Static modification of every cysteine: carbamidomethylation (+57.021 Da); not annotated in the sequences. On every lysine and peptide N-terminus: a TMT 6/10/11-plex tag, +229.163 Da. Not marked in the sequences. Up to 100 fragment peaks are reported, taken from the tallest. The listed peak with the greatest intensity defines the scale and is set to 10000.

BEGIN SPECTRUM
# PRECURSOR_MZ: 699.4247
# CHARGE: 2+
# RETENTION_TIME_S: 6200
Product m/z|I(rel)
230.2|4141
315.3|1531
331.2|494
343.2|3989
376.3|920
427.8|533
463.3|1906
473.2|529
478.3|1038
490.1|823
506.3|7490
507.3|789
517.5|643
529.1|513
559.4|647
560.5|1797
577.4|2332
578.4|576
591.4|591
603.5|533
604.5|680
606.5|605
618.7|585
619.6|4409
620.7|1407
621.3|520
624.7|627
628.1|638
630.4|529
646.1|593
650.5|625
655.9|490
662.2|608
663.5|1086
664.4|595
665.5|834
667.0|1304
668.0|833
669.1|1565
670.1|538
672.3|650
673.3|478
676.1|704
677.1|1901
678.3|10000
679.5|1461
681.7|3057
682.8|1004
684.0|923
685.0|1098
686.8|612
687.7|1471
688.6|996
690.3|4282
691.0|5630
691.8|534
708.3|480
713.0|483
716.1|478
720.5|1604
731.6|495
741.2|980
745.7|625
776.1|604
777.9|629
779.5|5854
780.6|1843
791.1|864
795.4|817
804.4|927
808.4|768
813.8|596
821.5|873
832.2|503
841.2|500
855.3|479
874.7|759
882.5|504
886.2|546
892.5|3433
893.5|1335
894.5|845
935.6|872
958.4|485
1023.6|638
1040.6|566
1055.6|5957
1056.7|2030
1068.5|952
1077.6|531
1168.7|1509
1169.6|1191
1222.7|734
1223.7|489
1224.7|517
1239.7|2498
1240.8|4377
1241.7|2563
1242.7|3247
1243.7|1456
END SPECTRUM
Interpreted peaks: 376.3 [y1 +K], 463.3 [y2 +S], 577.4 [y3 +N], 678.3 [y4 +T], 779.5 [y5 +T], 892.5 [y6 +L], 1055.6 [y7 +Y], 343.2 [b1 +L], 506.3 [b2 +Y], 619.6 [b3 +L], 720.5 [b4 +T], 821.5 [b5 +T], 935.6 [b6 +N], 559.4 [y3-H2O], 315.3 [a1], 478.3 [a2], 591.4 [a3], 690.3 [precursor-H2O++], 507.3 [b2 isotope], 578.4 [y3 isotope], 620.7 [b3 isotope], 780.6 [y5 isotope], 893.5 [y6 isotope], 1056.7 [y7 isotope]
Potential peptides:
#1 LYLTTNSK (0.99)
Intensity explained: 46%
Bond coverage: 7 of 7
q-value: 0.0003
Source protein: YEATS domain-containing protein 2 (YEATS2, Q9ULM3)
Residues: 759-766
Organism: Homo sapiens
Measured neutral mass: 1396.835 Da

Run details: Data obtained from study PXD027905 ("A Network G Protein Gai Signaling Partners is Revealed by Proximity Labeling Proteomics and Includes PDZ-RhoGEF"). The specimen is from Homo sapiens. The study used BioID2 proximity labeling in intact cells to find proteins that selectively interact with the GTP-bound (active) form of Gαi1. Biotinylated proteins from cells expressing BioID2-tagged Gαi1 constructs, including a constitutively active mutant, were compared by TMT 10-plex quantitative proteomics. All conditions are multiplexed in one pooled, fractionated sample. Protease used: trypsin. Fragmentation was carried out by CID, with Orbitrap Fusion as the instrument. MS2 resolution: low (0.5 m/z tolerance).